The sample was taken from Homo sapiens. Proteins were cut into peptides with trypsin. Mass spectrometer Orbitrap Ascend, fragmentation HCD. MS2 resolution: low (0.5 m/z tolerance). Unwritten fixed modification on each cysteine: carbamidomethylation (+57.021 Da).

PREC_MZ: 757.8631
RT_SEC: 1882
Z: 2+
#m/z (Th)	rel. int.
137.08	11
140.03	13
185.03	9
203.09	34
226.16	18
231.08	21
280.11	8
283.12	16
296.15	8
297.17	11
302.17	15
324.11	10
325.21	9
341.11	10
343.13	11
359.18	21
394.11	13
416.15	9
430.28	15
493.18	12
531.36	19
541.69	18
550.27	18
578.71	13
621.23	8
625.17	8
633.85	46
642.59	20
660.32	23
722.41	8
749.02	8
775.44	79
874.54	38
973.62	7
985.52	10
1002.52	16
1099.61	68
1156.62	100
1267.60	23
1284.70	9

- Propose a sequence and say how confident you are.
  TEQGPQVDETQFK[+8.0142]
Probability: 99%

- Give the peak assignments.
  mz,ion
302.17,y2+
430.28,y3+
531.36,y4+
660.32,y5+
775.44,y6+
874.54,y7+
1002.52,y8+
1099.61,y9+
550.27,y9++
1156.62,y10+
578.71,y10++
1284.70,y11+
231.08,b2+
359.18,b3+
416.15,b4+
137.08,y1-H2O+
985.52,y8-NH3+
1267.60,y11-NH3+
633.85,y11-H2O++
341.11,b3-H2O+
722.41,b7-H2O+
203.09,a2+
749.02,p-H2O++